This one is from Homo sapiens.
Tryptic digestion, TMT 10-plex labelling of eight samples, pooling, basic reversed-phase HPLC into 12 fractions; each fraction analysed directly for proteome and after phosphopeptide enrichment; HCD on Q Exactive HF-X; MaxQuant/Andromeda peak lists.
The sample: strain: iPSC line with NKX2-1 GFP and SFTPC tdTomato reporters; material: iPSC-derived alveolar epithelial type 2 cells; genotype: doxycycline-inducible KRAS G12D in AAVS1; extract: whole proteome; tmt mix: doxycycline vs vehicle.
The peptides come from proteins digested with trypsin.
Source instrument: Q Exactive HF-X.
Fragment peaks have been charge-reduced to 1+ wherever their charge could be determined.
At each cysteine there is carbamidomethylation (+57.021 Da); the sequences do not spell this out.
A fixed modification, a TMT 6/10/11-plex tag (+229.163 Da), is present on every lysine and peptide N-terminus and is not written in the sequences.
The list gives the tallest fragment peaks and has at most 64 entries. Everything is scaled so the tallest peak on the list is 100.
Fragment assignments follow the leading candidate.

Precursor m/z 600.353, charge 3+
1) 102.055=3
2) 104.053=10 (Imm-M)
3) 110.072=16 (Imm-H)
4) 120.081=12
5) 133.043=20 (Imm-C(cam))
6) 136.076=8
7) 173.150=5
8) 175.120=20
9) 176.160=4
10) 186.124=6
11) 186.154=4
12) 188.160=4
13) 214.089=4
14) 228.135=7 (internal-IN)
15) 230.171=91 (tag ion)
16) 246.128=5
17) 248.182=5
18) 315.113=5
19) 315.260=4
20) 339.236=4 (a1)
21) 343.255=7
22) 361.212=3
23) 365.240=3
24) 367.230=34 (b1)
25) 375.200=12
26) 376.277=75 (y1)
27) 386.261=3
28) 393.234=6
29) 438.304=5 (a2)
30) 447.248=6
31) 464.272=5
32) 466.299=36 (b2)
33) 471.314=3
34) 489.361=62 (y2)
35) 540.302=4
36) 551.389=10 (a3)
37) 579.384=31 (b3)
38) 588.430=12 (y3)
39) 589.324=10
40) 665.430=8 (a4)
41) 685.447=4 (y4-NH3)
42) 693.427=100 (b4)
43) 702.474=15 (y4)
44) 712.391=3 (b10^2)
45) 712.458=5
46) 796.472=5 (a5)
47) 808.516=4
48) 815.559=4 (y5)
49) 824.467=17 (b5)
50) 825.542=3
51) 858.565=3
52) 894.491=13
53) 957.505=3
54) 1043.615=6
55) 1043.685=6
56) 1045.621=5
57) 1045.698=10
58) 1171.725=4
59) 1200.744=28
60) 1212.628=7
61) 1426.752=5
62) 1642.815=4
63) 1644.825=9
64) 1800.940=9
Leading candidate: HVINMCLNVIK
How sure: 99%
Molecular formula: C74[13C]8H141N19[15N]2O19S2
Monoisotopic mass: 1798.0363 Da
Matched intensity: 67%
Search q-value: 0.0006
Organism: Homo sapiens
Precursor neutral mass: 1798.037 Da
Order not fixed by the main ion series: none